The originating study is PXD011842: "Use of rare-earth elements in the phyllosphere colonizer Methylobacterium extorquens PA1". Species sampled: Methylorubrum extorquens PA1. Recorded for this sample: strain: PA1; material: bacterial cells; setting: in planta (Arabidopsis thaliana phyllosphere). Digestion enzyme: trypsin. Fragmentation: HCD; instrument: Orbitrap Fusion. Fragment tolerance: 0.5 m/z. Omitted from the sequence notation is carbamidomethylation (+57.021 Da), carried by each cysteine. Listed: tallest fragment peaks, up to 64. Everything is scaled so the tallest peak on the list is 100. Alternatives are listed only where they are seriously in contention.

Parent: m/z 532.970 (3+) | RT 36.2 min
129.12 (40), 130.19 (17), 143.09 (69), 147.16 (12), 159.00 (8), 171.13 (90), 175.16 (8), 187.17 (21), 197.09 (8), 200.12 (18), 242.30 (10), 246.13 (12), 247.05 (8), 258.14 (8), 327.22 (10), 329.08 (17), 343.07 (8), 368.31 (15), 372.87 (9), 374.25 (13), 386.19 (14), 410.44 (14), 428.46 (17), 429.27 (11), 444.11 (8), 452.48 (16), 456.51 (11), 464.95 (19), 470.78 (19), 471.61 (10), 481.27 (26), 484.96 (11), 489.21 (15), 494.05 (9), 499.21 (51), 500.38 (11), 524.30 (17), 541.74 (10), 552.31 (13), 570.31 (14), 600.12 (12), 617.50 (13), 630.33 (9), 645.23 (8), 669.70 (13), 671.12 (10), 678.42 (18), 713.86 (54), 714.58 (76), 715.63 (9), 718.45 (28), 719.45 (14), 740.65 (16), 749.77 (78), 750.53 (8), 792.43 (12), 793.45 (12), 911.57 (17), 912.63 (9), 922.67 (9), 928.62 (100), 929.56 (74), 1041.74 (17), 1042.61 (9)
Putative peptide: VAAGEKLPLTQDQVK
Certainty: 99%
Mods: none | Elemental formula: C70H121N19O23 | Matched intensity: 51% | Cleavages seen: 11 of 14 | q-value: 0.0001 | Source protein: propionyl-CoA carboxylase (KEC54_16665, A0AAX3W9I0) | Protein positions: 315-329 | Measured neutral mass: 1595.888 Da | Order not shown by the fragments: G4-K6, P8-L9
Fragment matches:
147.16 y1
246.13 y2
374.25 y3
489.21 y4
617.50 y5
718.45 y6
928.62 y8
464.95 y8++
1041.74 y9
678.42 y12++
713.86 y13++
749.77 y14++
171.13 b2
242.30 b3
129.12 y1-H2O
143.09 a2
719.45 y6 isotope
929.56 y8 isotope
1042.61 y9 isotope